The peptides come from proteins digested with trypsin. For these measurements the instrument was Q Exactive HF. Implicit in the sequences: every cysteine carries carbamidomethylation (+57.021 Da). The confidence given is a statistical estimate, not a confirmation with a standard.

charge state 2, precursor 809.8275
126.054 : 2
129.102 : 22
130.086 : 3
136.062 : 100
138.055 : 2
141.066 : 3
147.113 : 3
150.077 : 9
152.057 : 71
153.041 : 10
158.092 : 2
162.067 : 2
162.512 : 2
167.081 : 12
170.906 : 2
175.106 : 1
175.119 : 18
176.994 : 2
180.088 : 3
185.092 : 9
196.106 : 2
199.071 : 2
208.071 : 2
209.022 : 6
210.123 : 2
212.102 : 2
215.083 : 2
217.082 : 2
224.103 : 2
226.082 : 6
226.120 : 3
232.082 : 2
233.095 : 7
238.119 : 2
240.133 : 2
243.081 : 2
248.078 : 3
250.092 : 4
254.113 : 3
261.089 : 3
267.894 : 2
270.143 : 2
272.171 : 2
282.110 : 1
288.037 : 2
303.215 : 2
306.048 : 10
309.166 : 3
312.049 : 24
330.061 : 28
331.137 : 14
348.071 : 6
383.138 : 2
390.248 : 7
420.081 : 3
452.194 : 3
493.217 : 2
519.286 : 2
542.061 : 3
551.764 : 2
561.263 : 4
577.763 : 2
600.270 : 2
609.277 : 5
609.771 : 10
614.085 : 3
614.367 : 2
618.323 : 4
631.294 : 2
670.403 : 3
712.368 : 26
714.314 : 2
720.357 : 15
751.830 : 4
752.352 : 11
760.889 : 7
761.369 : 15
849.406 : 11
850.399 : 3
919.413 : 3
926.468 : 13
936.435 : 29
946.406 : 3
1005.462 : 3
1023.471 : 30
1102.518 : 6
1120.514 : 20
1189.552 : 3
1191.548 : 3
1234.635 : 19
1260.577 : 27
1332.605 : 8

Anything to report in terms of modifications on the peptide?
Yes. To report: phosphorylation on S4.

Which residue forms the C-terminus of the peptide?
Arginine (R).

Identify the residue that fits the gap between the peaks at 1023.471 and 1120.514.
Gap: 97.043 | Match: proline (P) | Residue mass: 97.053

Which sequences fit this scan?
#1 EMAS[Phospho]PSSESNESKR (99%)

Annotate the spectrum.
| m/z | ion |
|---|---|
| 1023.47 | y9 |
| 936.44 | y8 |
| 1260.58 | y12-H3PO4 |
| 1120.51 | y10 |
| 175.12 | y1 |
| 720.36 | y6 |
| 849.41 | y7 |
| 233.10 | a2 |
| 390.25 | y3 |
| 1102.52 | y10-H2O |
| 919.41 | y8-NH3 |
| 1005.46 | y9-H2O |
| 1189.55 | y11-H3PO4 |
| 261.09 | b2 |
| 519.29 | y4 |
| 243.08 | b2-H2O |
| 551.76 | y10-H2O^2+ |
| 158.09 | y1-NH3 |
| 303.22 | y2 |

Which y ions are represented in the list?
y1, y2, y3, y4, y6, y7, y8, y9 and y10.

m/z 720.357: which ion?
Ion y6 is the peak at m/z 720.357: the last 6 residues (SNESKR), charge 1+.